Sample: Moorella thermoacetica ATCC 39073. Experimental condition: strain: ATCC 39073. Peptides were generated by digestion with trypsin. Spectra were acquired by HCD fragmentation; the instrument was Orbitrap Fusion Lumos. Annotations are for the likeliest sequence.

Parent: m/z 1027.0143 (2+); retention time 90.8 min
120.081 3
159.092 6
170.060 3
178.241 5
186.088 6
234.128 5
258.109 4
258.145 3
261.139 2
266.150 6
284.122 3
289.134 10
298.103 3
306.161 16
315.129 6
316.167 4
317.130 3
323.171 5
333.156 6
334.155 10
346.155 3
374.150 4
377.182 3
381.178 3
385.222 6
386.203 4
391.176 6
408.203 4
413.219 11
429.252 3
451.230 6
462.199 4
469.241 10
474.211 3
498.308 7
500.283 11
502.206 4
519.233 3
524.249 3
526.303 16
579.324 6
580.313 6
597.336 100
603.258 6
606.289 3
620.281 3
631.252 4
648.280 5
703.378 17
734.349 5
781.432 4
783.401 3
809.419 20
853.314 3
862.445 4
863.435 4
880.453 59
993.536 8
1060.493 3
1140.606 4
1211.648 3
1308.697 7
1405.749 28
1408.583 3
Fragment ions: 597.336 (y5) | 880.453 (y8) | 1405.749 (y13) | 703.378 (y13^2) | 526.303 (int(PPAFL)) | 306.161 (a2) | 500.283 (y4) | 413.219 (int(PPAF)) | 334.155 (b2) | 993.536 (y9) | 1308.697 (y12) | 451.230 (int(PPQQ)) | 159.092 (imm(W)) | 385.222 (y3-H2O) | 391.176 (b3) | 315.129 (int(GQE)) | 186.088 (int(GQ)) | 580.313 (y5-NH3) | 266.150 (int(PPA)) | 333.156 (int(FGQ)) | 648.280 (b5) | 323.171 (int(PPQ)) | 316.167 (int(PAF)) | 631.252 (b5-NH3) | 502.206 (b4-NH3) | 258.109 (int(QE)) | 1140.606 (y10) | 462.199 (int(FGQE)) | 386.203 (y3-NH3) | 863.435 (y8-NH3) | 862.445 (y8-H2O) | 381.178 (int(PGEP)) | 783.401 (y7) | 519.233 (b4) | 606.289 (int(PGEPPQ)) | 1211.648 (y11) | 620.281 (a5) | 120.081 (imm(F)) | 284.122 (int(PGE)) | 258.145 (y2-NH3) | 429.252 (int(PAFL)) | 1060.493 (b9)
Peptide matches: {"WFGQEPPAFLPGEPPQQK": 0.99}
Chemical formula: C98H137N23O26; Theoretical neutral mass: 2052.0105 Da; Matched intensity: 78%; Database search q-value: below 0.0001; Neutral mass: 2052.014 Da; Residues whose order the peaks leave open: W1-F2, G12-E13, P15-K18